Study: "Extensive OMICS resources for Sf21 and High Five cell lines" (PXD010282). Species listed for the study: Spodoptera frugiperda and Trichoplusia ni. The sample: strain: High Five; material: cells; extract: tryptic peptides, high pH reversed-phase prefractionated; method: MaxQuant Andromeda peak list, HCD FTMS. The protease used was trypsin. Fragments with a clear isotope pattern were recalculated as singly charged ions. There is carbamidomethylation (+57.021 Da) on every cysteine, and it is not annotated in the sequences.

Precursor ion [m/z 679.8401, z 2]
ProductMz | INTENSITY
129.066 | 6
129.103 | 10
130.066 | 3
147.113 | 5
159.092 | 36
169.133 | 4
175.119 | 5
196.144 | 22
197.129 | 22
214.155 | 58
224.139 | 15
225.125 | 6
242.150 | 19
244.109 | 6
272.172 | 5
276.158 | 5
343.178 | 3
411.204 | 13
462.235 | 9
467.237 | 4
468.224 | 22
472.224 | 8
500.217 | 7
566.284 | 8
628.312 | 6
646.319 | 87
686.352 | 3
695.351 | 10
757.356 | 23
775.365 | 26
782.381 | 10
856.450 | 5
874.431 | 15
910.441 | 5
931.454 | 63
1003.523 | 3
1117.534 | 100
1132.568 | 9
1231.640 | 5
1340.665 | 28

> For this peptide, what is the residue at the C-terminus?
Lysine (K)

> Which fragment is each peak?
{"129.103": "y1-18", "147.113": "y1", "159.092": "imm(W)", "214.155": "a2", "224.139": "b2-18", "225.125": "b2-17", "242.150": "b2", "244.109": "internal WG", "276.158": "y2", "343.178": "internal WGV", "411.204": "b3-17", "462.235": "y3", "467.237": "b4-18", "468.224": "b4-17", "500.217": "internal EPSW", "628.312": "y5-18", "646.319": "y5", "695.351": "b6-18", "757.356": "y6-18", "775.365": "y6", "874.431": "y7", "931.454": "y8", "1117.534": "y9"}

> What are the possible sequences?
QIWGVEPSWEK
Match probability: 99%